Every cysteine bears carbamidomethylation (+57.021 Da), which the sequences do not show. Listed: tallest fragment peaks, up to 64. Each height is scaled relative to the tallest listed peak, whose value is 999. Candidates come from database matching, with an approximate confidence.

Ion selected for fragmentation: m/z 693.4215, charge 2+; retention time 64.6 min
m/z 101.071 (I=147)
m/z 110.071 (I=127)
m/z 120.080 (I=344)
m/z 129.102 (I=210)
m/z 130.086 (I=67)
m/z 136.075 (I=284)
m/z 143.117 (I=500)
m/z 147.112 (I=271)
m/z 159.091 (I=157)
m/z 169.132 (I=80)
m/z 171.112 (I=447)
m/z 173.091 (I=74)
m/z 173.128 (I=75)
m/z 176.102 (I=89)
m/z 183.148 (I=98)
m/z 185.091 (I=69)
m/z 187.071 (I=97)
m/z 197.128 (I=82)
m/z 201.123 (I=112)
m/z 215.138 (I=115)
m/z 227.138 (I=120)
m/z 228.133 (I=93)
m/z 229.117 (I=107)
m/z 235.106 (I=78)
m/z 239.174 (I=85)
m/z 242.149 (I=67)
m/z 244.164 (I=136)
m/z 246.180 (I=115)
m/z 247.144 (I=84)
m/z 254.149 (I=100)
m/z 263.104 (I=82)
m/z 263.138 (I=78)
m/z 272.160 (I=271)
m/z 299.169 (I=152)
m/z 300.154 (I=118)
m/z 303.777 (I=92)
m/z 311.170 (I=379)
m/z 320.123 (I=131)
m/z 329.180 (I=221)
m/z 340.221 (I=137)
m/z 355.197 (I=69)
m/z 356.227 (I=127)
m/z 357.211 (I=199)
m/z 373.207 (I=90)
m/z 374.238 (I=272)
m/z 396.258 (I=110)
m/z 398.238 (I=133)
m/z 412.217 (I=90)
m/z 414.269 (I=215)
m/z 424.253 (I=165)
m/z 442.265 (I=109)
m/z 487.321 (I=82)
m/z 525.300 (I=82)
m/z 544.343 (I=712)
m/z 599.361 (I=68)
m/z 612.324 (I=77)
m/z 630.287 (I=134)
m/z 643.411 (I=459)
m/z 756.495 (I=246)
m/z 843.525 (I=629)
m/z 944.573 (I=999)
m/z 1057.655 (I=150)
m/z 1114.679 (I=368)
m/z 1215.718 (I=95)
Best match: GLTGLTSLVGIQVK
Conf.: very strong, 99%
Modified residues: none
Monoisotopic mass: 1384.8290 Da
Precursor error: -0.4 ppm
Share of listed intensity explained: 74%
Backbone bonds with an ion: 12 of 13
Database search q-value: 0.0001
Protein: 15-oxoprostaglandin 13-reductase (LOC116302321, A0A6P8IL17)
Location: 139-152
Cleavage: one end was not made by the enzyme
Fragment assignments:
147.11: y1
246.18: y2
374.24: y3
487.32: y4
544.34: y5
643.41: y6
756.50: y7
843.53: y8
944.57: y9
1057.66: y10
1114.68: y11
1215.72: y12
171.11: b2
272.16: b3
329.18: b4
442.27: b5
129.10: y1-H2O
130.09: y1-NH3
356.23: y3-H2O
357.21: y3-NH3
599.36: y12-H2O^2
254.15: b3-H2O
311.17: b4-H2O
424.25: b5-H2O
525.30: b6-H2O
143.12: a2
244.16: a3
414.27: a5
173.13: internal-SL-CO
197.13: internal-LT-H2O
201.12: internal-SL
215.14: internal-LT
228.13: internal-QV
242.15: internal-IQ
299.17: internal-GIQ
373.21: internal-TGLT
398.24: internal-VGIQ
101.07: imm. Q

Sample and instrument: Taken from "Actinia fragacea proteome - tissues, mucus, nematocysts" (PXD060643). The sample comes from Actinia fragacea. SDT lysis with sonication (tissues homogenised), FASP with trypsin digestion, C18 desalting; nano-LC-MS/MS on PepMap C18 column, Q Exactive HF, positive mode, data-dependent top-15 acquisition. Conditions of this sample: extract: SDT buffer protein extract, trypsin digest. Protease used: trypsin. Tandem mass spectra were obtained on Q Exactive HF by means of HCD fragmentation.